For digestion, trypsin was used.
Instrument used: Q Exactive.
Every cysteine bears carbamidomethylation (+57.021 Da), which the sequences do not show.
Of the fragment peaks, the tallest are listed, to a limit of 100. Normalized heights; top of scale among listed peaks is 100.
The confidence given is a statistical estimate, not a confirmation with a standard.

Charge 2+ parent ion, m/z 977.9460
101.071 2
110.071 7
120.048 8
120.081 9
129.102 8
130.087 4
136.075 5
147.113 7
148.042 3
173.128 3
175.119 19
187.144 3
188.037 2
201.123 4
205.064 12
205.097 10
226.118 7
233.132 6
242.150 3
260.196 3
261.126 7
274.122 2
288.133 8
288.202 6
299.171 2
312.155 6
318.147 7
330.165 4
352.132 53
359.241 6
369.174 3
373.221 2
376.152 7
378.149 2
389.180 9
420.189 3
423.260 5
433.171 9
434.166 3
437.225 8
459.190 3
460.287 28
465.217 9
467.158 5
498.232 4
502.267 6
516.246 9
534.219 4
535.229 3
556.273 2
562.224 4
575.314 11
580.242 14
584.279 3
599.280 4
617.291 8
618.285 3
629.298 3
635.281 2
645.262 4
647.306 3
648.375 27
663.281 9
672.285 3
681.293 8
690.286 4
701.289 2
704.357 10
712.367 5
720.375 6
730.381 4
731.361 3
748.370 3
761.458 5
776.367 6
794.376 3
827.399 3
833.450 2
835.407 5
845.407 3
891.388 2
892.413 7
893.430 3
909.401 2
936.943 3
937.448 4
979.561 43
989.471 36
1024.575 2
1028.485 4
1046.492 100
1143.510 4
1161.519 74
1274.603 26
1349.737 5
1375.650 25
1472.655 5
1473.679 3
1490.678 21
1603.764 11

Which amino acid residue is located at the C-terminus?
The residue is arginine (R).

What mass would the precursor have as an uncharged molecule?
1953.877 Da, calculated as (m/z − 1.00728) × 2.

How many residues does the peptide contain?
It contains 18 residues.

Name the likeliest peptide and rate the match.
FGM(+15.99)LDTIDGPGMEDTALR (confident, 99%)

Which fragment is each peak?
ion	m/z
y1	175.119
y2	288.202
y3	359.241
y4	460.287
y5	575.314
y6	704.357
y8	892.413
y9	989.471
y10	1046.492
y11	1161.519
y12	1274.603
y13	1375.650
y14	1490.678
y15	1603.764
b2	205.097
b3	352.132
b4	465.217
b5	580.242
b6	681.293
b7	794.376
b8	909.401
y10-H2O	1028.485
y11-H2O	1143.510
y12-NH3^2+	629.298
y14-H2O	1472.655
b3-CH4SO	288.133
b5-CH4SO	516.246
b6-CH4SO	617.291
b6-H2O	663.281
b7-H2O	776.367
b8-CH4SO	845.407
b8-H2O	891.388
int. GM(+15.99)	205.064
int. M(+15.99)L-CO	233.132
int. M(+15.99)L	261.126
int. LDT-H2O	312.155
int. GM(+15.99)L	318.147
int. LDT	330.165
int. M(+15.99)LD	376.152
int. GM(+15.99)LD	433.171
Imm-F	120.081